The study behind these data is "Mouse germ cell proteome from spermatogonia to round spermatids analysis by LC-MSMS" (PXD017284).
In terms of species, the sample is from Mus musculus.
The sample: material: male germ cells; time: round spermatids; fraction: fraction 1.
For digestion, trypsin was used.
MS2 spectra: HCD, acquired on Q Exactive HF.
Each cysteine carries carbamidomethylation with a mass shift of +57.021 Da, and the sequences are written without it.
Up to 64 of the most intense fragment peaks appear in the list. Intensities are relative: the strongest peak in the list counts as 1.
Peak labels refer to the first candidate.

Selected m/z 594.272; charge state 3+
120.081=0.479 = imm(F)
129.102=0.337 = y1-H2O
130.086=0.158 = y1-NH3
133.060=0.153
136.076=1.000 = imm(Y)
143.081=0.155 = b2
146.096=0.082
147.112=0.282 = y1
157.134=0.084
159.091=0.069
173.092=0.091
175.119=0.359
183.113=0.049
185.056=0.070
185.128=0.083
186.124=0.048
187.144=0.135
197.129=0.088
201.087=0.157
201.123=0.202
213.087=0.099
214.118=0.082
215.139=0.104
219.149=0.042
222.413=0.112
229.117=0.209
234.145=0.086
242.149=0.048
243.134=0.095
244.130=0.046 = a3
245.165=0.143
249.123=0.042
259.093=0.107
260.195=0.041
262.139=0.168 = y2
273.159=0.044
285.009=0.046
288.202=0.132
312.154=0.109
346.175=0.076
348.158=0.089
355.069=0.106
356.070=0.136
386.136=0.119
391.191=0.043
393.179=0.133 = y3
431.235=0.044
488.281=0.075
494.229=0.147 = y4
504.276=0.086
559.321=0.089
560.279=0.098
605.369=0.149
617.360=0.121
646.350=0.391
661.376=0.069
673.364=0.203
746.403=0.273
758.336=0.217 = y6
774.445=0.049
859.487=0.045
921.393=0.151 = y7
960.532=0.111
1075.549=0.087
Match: AAEEFVNVYYTTMDK (prob. 0.99)
Chemical formula: C80H117N17O27S
Intensity explained: 37%
Protein match: NTF2-related export protein 1 (Nxt1, Q9QZV9)
Location: 16-30
Measured neutral mass: 1779.794 Da
Residues whose order the peaks leave open: E3-V8, Y10-T11
Likely also present: IDTIEIITDR (2+, m/z 594.83): 175.119 = y1, 229.117 = b2, 391.191 = y3, 504.276 = y4, 617.360 = y5, 746.403 = y6, 859.487 = y7, 960.532 = y8